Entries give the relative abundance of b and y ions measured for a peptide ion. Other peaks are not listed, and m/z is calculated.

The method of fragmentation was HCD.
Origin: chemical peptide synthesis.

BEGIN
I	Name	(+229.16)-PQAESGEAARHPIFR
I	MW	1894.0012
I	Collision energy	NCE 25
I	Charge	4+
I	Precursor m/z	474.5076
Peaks
(175.119,4%) y1
(266.666,28%) y4++
(322.187,3%) y2
(323.191,2%) y8+++
(366.205,3%) y9+++
(385.212,7%) y10+++
(413.246,2%) y6++
(414.223,23%) y11+++
(435.271,2%) y3
(448.764,5%) y7++
(455.282,32%) b2
(457.237,4%) y12+++
(480.916,2%) y13+++
(484.283,22%) y8++
(525.281,2%) b13+++
(526.319,39%) b3
(532.324,7%) y4
(548.804,16%) y9++
(577.315,48%) y10++
(613.820,4%) b10++
(620.831,100%) y11++
(655.361,22%) b4
(669.383,2%) y5
(682.349,20%) b11++
(685.352,27%) y12++
(720.871,18%) y13++
(742.393,3%) b5
(799.415,3%) b6
END

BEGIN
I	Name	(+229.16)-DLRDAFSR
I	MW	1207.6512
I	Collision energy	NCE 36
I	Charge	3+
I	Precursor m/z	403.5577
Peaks
(175.119,25%) y1
(205.113,1%) y3++
(262.151,14%) y2
(307.695,6%) b3++
(345.197,89%) b1
(365.208,17%) b4++
(376.196,4%) y6++
(400.727,8%) b5++
(409.219,19%) y3
(432.738,100%) y7++
(458.281,12%) b2
(474.261,5%) b6++
(480.257,28%) y4
(517.777,4%) b7++
(595.283,28%) y5
END

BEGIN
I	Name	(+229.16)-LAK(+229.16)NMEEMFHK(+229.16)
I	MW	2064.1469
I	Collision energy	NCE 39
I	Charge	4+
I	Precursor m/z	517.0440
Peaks
(257.171,60%) y2++
(330.705,11%) y3++
(343.254,9%) b1
(376.276,70%) y1
(386.278,7%) b3++
(396.225,4%) y4++
(414.291,2%) b2
(443.300,30%) b4++
(460.747,2%) y5++
(508.820,26%) b5++
(513.335,54%) y2
(563.967,1%) b10+++
(573.341,45%) b6++
(574.974,1%) y10+++
(637.863,100%) b7++
(660.403,15%) y3
(703.383,33%) b8++
(776.917,7%) b9++
(791.444,3%) y4
(920.486,1%) y5
END

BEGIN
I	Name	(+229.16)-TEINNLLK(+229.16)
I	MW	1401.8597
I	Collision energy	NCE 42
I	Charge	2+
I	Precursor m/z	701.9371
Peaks
(331.218,34%) b1
(376.276,80%) y1
(460.260,100%) b2
(489.360,46%) y2
(573.345,33%) b3
(602.444,18%) y3
(687.387,36%) b4
(716.487,14%) y4
(801.430,61%) b5
(830.530,21%) y5
(914.514,30%) b6
(943.614,12%) y6
(1027.599,14%) b7
(1072.656,8%) y7
END

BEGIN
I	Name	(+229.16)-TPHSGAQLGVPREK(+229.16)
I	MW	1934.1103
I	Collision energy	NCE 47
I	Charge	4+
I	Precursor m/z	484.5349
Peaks
(283.168,26%) b3++
(326.684,7%) b4++
(331.218,100%) b1
(355.195,15%) b5++
(376.276,31%) y1
(379.740,6%) y4++
(390.714,8%) b6++
(428.271,9%) b2
(429.274,2%) y5++
(454.743,4%) b7++
(457.785,10%) y6++
(505.318,12%) y2
(514.327,7%) y7++
(565.330,7%) b3
(578.356,5%) y8++
(613.875,2%) y9++
(642.385,5%) y10++
(652.362,4%) b4
(685.901,4%) y11++
(758.472,4%) y4
(780.420,2%) b6
(914.562,5%) y6
END

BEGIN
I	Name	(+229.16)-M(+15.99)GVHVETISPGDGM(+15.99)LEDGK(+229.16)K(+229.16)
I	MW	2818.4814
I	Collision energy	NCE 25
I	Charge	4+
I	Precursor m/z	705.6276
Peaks
(335.681,17%) b4++
(385.215,17%) b5++
(395.781,17%) y3++
(449.736,25%) b6++
(500.260,42%) b7++
(540.960,33%) y11+++
(556.802,25%) b8++
(569.971,17%) y12+++
(600.318,50%) b9++
(670.354,17%) b4
(676.386,8%) y8++
(762.411,8%) y10++
(810.937,100%) y11++
(854.453,67%) y12++
(910.995,17%) y13++
(961.519,17%) y14++
(1026.040,17%) y15++
(1199.629,8%) b9
END

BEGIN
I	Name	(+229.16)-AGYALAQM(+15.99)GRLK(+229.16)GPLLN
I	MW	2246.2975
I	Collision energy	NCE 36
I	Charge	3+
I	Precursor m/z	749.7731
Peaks
(133.061,31%) y1
(246.145,23%) y2
(301.207,62%) b1
(358.229,31%) b2
(456.282,8%) y4
(513.303,8%) y5
(521.292,46%) b3
(592.329,85%) b4
(598.887,23%) y9++
(705.413,100%) b5
(776.450,46%) b6
(904.509,15%) b7
END

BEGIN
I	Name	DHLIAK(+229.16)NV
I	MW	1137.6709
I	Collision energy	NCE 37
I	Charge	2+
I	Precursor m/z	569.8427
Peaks
(253.093,100%) b2
(366.177,48%) b3
(454.282,3%) b6++
(479.261,4%) b4
(512.329,1%) y7++
(550.298,1%) b5
(589.387,12%) y3
(660.424,35%) y4
(773.508,31%) y5
(886.592,18%) y6
END

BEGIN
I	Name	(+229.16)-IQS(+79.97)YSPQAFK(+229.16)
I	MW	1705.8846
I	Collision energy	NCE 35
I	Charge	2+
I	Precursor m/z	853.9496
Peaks
(343.254,100%) b1
(376.276,80%) y1
(410.250,4%) y5++
(471.313,45%) b2
(523.344,44%) y2
(594.381,34%) y3
(722.440,6%) y4
(819.493,82%) y5
(906.525,28%) y6
(1069.588,15%) y7
END

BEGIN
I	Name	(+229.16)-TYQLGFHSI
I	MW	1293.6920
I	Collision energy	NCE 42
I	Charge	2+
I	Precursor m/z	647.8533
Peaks
(110.071,100%) imm H
(132.102,1%) y1
(219.134,2%) y2
(331.218,12%) b1
(356.193,5%) y3
(494.281,15%) b2
(622.340,36%) b3
(735.424,14%) b4
(792.445,39%) b5
(939.514,9%) b6
END

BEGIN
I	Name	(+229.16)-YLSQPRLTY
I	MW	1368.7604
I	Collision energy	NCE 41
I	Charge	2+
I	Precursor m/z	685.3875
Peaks
(182.081,17%) y1
(283.129,15%) y2
(393.234,72%) b1
(487.785,31%) b6++
(506.318,65%) b2
(552.314,4%) y4
(593.350,79%) b3
(594.851,4%) b8++
(649.367,41%) y5
(721.408,100%) b4
(777.425,9%) y6
(818.461,8%) b5
(864.457,26%) y7
(977.541,45%) y8
END

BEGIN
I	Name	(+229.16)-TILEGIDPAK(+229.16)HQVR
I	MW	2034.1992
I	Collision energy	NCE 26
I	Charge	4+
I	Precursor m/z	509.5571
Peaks
(175.119,1%) y1
(270.156,2%) y4++
(274.187,1%) y2
(331.218,2%) b1
(355.556,66%) y7+++
(393.898,12%) y8+++
(402.246,1%) y3
(431.593,5%) y9+++
(444.302,27%) b2
(448.785,3%) y5++
(450.600,14%) y10+++
(484.304,4%) y6++
(493.614,5%) y11+++
(531.309,2%) y12+++
(532.830,100%) y7++
(539.305,3%) y4
(545.327,1%) b11+++
(557.386,27%) b3
(590.343,64%) y8++
(646.885,6%) y9++
(675.396,34%) y10++
(686.429,15%) b4
(739.917,15%) y11++
(743.450,35%) b5
(856.534,3%) b6
(971.561,11%) b7
END

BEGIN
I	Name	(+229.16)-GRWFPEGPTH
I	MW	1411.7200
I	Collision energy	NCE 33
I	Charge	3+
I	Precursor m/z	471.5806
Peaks
(156.077,100%) y1
(222.150,7%) b2++
(257.124,4%) y2
(315.190,3%) b3++
(319.151,3%) y6++
(354.177,2%) y3
(388.724,11%) b4++
(411.199,7%) y4
(437.250,4%) b5++
(443.293,3%) b2
(501.772,34%) b6++
(530.282,71%) b7++
(540.241,2%) y5
(578.809,35%) b8++
(629.333,43%) b9++
(637.294,10%) y6
(776.440,5%) b4
(1002.536,4%) b6
(1059.557,10%) b7
END

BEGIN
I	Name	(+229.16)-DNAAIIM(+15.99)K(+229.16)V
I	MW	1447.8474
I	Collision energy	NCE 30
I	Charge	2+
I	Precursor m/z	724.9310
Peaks
(345.197,76%) b1
(459.240,33%) b2
(475.344,34%) y2
(530.277,47%) b3
(601.314,79%) b4
(622.380,24%) y3
(666.391,60%) b8++
(714.398,100%) b5
(735.464,34%) y4
(827.482,43%) b6
(848.548,15%) y5
(919.585,12%) y6
(974.518,5%) b7
(990.622,7%) y7
(1104.665,11%) y8
END